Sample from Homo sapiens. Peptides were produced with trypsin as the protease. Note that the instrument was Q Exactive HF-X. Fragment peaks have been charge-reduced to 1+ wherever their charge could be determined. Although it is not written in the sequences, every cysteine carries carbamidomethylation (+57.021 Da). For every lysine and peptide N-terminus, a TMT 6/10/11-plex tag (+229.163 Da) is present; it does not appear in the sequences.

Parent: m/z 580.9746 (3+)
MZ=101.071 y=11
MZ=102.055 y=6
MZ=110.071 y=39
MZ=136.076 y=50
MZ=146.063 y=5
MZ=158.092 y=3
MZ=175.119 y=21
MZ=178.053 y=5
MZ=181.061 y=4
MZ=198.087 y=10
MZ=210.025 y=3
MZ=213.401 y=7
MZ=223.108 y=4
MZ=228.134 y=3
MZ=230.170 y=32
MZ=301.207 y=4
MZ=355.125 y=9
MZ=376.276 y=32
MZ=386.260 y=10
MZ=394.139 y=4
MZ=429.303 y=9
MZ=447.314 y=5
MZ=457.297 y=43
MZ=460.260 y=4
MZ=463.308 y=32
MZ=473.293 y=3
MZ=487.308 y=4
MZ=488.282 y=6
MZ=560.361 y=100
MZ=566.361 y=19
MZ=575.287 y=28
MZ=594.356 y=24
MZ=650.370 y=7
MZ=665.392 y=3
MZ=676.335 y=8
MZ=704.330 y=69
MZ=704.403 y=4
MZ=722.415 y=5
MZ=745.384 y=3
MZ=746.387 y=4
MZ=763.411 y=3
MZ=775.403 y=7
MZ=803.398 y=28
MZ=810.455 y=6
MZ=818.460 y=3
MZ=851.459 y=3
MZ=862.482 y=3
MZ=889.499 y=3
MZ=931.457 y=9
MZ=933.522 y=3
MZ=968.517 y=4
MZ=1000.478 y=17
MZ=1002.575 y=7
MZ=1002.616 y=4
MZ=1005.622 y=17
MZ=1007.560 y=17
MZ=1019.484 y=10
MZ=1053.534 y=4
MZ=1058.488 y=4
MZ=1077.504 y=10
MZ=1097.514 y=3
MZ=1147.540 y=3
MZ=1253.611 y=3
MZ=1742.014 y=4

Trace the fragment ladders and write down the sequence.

The 3+ precursor at m/z 580.9746 corresponds to a neutral mass of 1739.902 Da.

y series (read from the C-terminus; start 19.018, water plus a proton):
y1 376.276: +357.258 = K(+229.16)
y2 463.308: +87.032 = S
y3 560.361: +97.053 = P
y5 810.455: +250.094 = possibly S + Y (order not shown)
Gap between the last y ion and the whole peptide (MH+): 930.45 = a stretch that the mass alone does not identify

For the b series, read from the N-terminus and start from a proton (1.007):
b2 460.260: +459.253 = possibly E + T, or M + V, after taking off the terminal +229.16 (order not shown)
b3 575.287: +115.027 = D
b4 704.330: +129.043 = E
b5 803.398: +99.068 = V
b6 931.457: +128.059 = Q

Putting the steps together: [459.253]DEVQ[250.094]PSK. This is not a full sequence.

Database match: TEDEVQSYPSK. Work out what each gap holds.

459.253 = [TMT6plex]-TE (calculated 459.253)
250.094 = SY (calculated 250.095)
Peptide mass: 1739.898 Da (calculated).

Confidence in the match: high
Ions assigned: 101.071 is immonium Q, 102.055 is immonium E, 136.076 is immonium Y, 228.134 is VQ internal, 230.170 is intact tag, 376.276 is y1, 460.260 is b2, 463.308 is y2, 560.361 is y3, 575.287 is b3, 676.335 is a4, 704.330 is b4, 775.403 is a5, 803.398 is b5, 810.455 is y5, 931.457 is b6, 1000.478 is b7-H2O